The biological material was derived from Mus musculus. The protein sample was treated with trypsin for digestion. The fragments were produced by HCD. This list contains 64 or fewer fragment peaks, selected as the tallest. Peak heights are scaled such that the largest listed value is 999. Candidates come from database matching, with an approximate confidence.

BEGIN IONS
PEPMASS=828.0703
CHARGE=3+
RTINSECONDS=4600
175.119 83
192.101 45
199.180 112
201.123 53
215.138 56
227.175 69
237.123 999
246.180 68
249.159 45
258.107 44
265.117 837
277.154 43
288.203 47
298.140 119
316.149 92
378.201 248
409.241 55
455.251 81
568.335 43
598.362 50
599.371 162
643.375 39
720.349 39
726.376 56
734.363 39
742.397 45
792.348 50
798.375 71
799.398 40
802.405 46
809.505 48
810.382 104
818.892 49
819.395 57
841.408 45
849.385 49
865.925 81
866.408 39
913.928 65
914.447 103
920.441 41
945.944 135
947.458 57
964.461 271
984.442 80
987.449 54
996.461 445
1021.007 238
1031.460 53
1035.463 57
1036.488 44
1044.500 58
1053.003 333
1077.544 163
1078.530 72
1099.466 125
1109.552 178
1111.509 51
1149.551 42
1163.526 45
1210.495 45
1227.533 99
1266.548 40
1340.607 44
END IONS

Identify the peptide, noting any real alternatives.
TYIITC[+57.0215]QYDVLRDDGLM[+15.9949]YVK
P(correct): 0.99

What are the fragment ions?
| m/z | ion |
|---|---|
| 199.18 | int II-CO |
| 215.14 | int IT |
| 227.18 | int II |
| 237.12 | a2 |
| 246.18 | y2 |
| 249.16 | int YI-CO |
| 265.12 | b2 |
| 277.15 | int YI |
| 378.20 | b3 |
| 409.24 | y3 |
| 720.35 | y12++ |
| 726.38 | y6 |
| 734.36 | b6-H2O |
| 841.41 | y7 |
| 865.93 | y14++ |
| 945.94 | y15++ |
| 964.46 | y16-CH4SO++ |
| 987.45 | y16-H2O++ |
| 996.46 | y16++ |
| 1021.01 | y17-CH4SO++ |
| 1044.50 | y17-NH3++ |
| 1053.00 | y17++ |
| 1077.54 | y18-CH4SO++ |
| 1109.55 | y18++ |

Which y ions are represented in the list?
y2, y3, y6, y7, y12, y14, y15, y16, y17 and y18.

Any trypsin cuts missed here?
After R12; 1 in total.

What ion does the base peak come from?
Ion: a2. m/z: 237.123. Corresponds to the first 2 residues (TY), charge 1+, minus CO.